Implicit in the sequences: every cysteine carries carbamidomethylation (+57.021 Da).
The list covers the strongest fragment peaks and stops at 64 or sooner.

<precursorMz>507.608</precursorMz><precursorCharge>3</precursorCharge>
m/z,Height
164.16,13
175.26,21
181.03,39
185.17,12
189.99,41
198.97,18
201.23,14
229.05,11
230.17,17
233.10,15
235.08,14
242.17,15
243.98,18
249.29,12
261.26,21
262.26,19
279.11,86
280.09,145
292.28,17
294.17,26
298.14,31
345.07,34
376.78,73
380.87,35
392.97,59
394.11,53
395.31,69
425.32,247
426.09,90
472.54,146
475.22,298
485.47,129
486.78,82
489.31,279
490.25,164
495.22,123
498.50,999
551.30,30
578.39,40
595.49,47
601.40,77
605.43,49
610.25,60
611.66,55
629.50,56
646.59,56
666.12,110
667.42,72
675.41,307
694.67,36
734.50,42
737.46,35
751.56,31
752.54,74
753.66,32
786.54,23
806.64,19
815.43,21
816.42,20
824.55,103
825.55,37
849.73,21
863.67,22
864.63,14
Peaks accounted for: 261.26 = b(3) | 280.09 = y(2) | 495.22 = y(8)++ | 595.49 = y(5) | 666.12 = y(12)++
Interpretation: K(+4)GADGVMR(+6)TM(ox)APEK(+4) [35%]
Measured neutral mass: 1519.802 Da

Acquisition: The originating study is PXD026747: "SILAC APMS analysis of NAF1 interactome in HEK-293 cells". The sample was taken from Homo sapiens. Sample details: strain: Flp-In T-REx 293; material: cells; time: 3 h induction. Protease for the digest: trypsin. Tandem mass spectra were obtained on LTQ Orbitrap Elite. Fragment m/z values are accurate only to about 0.5.